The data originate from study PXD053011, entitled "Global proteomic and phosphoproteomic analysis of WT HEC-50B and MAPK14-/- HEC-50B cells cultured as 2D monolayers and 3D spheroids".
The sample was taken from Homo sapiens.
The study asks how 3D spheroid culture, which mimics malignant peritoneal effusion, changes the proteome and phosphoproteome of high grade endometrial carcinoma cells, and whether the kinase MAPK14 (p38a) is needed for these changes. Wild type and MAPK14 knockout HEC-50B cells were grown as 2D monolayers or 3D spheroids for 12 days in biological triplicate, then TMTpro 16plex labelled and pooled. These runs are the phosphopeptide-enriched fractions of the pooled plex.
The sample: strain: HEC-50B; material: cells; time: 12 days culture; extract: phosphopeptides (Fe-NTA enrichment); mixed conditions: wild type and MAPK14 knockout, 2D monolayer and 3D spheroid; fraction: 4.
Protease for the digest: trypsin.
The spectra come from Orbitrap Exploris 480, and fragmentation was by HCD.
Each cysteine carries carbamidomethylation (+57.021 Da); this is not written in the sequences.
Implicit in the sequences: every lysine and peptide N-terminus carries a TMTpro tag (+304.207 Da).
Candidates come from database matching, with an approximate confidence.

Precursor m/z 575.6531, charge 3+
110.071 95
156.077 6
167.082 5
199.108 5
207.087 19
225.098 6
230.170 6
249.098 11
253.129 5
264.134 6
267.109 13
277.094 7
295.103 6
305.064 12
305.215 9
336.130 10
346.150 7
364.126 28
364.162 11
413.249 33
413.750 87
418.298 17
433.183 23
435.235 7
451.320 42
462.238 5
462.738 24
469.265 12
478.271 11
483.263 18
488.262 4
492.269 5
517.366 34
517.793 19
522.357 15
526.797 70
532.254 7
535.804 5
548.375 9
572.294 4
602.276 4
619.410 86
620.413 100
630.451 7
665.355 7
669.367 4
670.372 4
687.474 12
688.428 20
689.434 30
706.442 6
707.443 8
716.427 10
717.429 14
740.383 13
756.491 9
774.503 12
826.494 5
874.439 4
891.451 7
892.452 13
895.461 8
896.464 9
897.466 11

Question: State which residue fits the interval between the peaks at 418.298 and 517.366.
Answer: Gap of 99.068 observed, consistent with residue mass 99.068 for valine (V).

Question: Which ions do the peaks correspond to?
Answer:
| m/z | ion |
|---|---|
| 156.077 | y1 |
| 253.129 | y2 |
| 267.109 | y4++ |
| 418.298 | b1 |
| 517.366 | b2 |
| 630.451 | b3 |
| 687.474 | b4 |
| 774.503 | b5 |
| 435.235 | y4-H3PO4 |
| 572.294 | y5-H3PO4 |
| 740.383 | y7-H3PO4 |
| 756.491 | b5-H2O |
| 110.071 | immonium H |
| 305.215 | cleaved tag |

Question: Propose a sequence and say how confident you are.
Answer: LVIGSLPAHLS(ph)PH 99%

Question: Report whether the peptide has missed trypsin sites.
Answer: Zero missed sites.

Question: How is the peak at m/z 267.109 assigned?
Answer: m/z 267.109, ion y4++, the last 4 residues (LSPH), charge 2+.

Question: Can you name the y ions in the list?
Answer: y1, y2 and y4.